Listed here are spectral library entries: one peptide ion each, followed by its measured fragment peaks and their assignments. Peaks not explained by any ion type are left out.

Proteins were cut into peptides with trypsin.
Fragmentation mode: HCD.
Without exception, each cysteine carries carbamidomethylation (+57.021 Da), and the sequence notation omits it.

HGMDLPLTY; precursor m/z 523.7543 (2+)
110.071 : 0.716 [immonium H]
136.076 : 0.464 [immonium Y]
182.081 : 0.433 [y1]
195.089 : 0.126 [b2]
215.140 : 0.051 [internal-LT]
265.119 : 0.093 [y2-H2O]
283.129 : 0.396 [y2]
294.183 : 0.073 [internal-PLT-H2O]
304.096 : 0.045 [internal-GMD]
312.193 : 0.071 [internal-PLT]
326.147 : 0.068 [b6++]
378.204 : 0.043 [y3-H2O]
441.151 : 0.277 [b4]
475.254 : 0.114 [y4-H2O]
514.748 : 0.060 [prec-H2O++]
526.244 : 0.186 [a5]
554.240 : 1.000 [b5]
651.291 : 0.147 [b6]
736.384 : 0.175 [a7]
764.375 : 0.267 [b7]
865.431 : 0.042 [b8]
Reliability: 0.99

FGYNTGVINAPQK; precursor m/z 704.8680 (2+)
147.113 : 0.284 [y1]
177.102 : 0.102 [a2]
193.098 : 0.142 [internal-GY-CO]
200.141 : 0.091 [internal-IN-CO]
205.098 : 0.232 [b2]
216.098 : 0.149 [internal-NT]
221.092 : 0.071 [internal-GY]
226.119 : 0.310 [internal-PQ]
228.135 : 0.094 [internal-IN]
258.145 : 0.091 [y2-NH3]
278.114 : 0.202 [internal-YN]
335.138 : 0.076 [internal-GYN]
354.215 : 0.090 [y3-H2O]
368.163 : 0.108 [b3]
372.226 : 1.000 [y3]
443.263 : 0.264 [y4]
512.284 : 0.100 [y10-H2O++]
557.304 : 0.370 [y5]
670.392 : 0.548 [y6]
769.469 : 0.164 [y7]
826.479 : 0.694 [y8]
927.525 : 0.375 [y9]
1024.551 : 0.140 [y10-NH3]
1041.566 : 0.270 [y10]
1261.651 : 0.075 [y12]
Reliability: 0.99

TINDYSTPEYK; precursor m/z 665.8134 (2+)
147.113 : 0.113 [y1]
187.145 : 1.000 [a2]
197.129 : 0.123 [b2-H2O]
215.139 : 0.502 [b2]
310.178 : 0.116 [y2]
390.169 : 0.043 [internal-PEY]
536.273 : 0.355 [y4]
637.318 : 0.071 [y5]
724.351 : 0.131 [y6]
887.416 : 0.105 [y7]
1002.451 : 0.073 [y8]
1116.486 : 0.332 [y9]
Reliability: 0.99

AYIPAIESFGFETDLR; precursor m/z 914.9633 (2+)
169.097 : 0.642 [internal-PA]
175.119 : 0.170 [y1]
207.113 : 0.586 [a2]
215.139 : 0.052 [internal-IE-CO]
235.108 : 0.725 [b2]
243.135 : 0.064 [internal-IE]
282.181 : 0.292 [internal-IPA]
288.204 : 0.621 [y2]
348.192 : 0.089 [b3]
411.224 : 0.248 [internal-PAIE]
488.287 : 0.051 [a5]
504.279 : 0.070 [y4]
516.282 : 0.075 [b5]
633.321 : 0.090 [y5]
732.368 : 0.042 [y13-H2O++]
741.367 : 0.245 [y13++]
780.398 : 0.088 [y6]
837.412 : 0.367 [y7]
984.488 : 0.249 [y8]
1053.506 : 0.051 [y9-H2O]
1071.513 : 0.536 [y9]
1182.537 : 0.061 [y10-H2O]
1200.557 : 0.532 [y10]
1313.631 : 0.265 [y11]
1384.671 : 0.167 [y12]
1481.733 : 1.000 [y13]
Reliability: 0.99